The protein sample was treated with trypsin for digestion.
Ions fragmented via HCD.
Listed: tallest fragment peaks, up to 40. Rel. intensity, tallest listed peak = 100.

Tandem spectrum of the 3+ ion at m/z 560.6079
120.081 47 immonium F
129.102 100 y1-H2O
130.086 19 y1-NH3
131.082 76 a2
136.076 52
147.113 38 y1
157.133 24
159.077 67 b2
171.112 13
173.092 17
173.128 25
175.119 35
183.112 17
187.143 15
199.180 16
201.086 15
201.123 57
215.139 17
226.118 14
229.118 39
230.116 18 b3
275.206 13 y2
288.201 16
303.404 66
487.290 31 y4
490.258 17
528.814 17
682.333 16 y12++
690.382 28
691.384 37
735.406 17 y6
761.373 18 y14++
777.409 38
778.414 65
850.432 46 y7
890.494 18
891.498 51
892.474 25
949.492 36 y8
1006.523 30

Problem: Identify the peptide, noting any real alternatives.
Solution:
#1 SAASGDELVDFTPDKK (almost certain, 99%)

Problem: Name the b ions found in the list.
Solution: b2 and b3.

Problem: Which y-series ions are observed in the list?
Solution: y1, y2, y4, y6, y7, y8, y12 and y14.

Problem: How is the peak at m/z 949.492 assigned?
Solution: The peak at m/z 949.492 is assigned to y8, which represents the last 8 residues (VDFTPDKK), charge 1+.

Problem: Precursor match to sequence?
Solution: The m/z calculates to 560.6089, so the error is -1.9 ppm.